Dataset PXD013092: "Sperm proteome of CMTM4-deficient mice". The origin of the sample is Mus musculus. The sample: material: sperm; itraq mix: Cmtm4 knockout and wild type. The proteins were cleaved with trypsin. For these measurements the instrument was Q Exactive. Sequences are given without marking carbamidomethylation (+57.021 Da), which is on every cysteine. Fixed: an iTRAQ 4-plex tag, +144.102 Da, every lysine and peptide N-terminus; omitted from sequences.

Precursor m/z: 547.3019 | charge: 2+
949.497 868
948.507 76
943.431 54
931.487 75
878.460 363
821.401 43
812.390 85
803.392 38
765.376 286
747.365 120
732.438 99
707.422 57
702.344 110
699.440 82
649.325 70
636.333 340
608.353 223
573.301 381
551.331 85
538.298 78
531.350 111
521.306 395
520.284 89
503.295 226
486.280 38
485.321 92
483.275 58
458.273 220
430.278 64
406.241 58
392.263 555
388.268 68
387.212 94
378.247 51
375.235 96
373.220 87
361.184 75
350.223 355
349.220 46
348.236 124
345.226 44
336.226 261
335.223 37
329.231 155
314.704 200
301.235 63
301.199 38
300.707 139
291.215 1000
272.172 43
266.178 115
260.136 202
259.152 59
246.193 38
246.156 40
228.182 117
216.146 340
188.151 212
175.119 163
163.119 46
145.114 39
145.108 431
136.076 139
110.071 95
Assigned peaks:
y1 +K	291.215
y2 +T	392.263
y3 +E	521.306
y4 +D	636.333
y5 +E	765.376
y6 +L	878.460
b1 +A	216.146
b2 +L	329.231
b3 +E	458.273
b4 +D	573.301
b5 +E	702.344
b6 +T	803.392
y2-NH3	375.235
y3-H2O	503.295
y5-H2O	747.365
a1	188.151
a2	301.235
a3	430.278
parent-H2O^2	538.298
intact tag	145.108
Plausible peptides:
  ALEDETK, probability 99%
PTMs: only the fixed ones; Precursor mass error: -1.3 ppm; Explained intensity: 52%; Source protein: Myosin-10 (Myh10, Q61879); Residues the ladder does not order: none